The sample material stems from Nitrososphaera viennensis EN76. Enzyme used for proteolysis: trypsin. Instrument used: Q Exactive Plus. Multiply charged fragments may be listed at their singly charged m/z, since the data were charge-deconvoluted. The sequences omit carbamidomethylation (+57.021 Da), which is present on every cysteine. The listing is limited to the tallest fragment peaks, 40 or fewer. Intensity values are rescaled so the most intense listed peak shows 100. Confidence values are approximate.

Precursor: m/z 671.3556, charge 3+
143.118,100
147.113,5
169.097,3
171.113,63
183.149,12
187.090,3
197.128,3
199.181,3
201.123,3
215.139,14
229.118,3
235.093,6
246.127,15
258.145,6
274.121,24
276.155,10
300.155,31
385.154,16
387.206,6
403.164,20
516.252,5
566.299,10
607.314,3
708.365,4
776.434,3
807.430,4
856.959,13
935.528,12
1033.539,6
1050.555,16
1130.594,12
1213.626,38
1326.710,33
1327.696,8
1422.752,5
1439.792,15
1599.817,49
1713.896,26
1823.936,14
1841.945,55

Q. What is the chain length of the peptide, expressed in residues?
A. Residues: 16.

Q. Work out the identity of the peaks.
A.
| m/z | ion |
|---|---|
| 143.118 | a2 |
| 147.113 | y1 |
| 171.113 | b2 |
| 201.123 | int VE-28 |
| 229.118 | int VE |
| 246.127 | int IC-28 |
| 258.145 | y2-18 |
| 274.121 | int IC |
| 276.155 | y2 |
| 300.155 | b3 |
| 385.154 | int EIC-18 |
| 387.206 | int ICI |
| 403.164 | int EIC |
| 516.252 | int EICI |
| 607.314 | y9^2+ |
| 708.365 | y5 |
| 807.430 | y6 |
| 856.959 | y13^2+ |
| 935.528 | y7 |
| 1033.539 | y8-17 |
| 1050.555 | y8 |
| 1213.626 | y9 |
| 1326.710 | y10 |
| 1422.752 | y11-17 |
| 1439.792 | y11 |
| 1599.817 | y12 |
| 1823.936 | y14-18 |
| 1841.945 | y14 |

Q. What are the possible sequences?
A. AVEICIIYDKVRFEEK (0.99)

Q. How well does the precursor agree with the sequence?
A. Since the calculated m/z is 671.3556, the error works out to +0.1 ppm.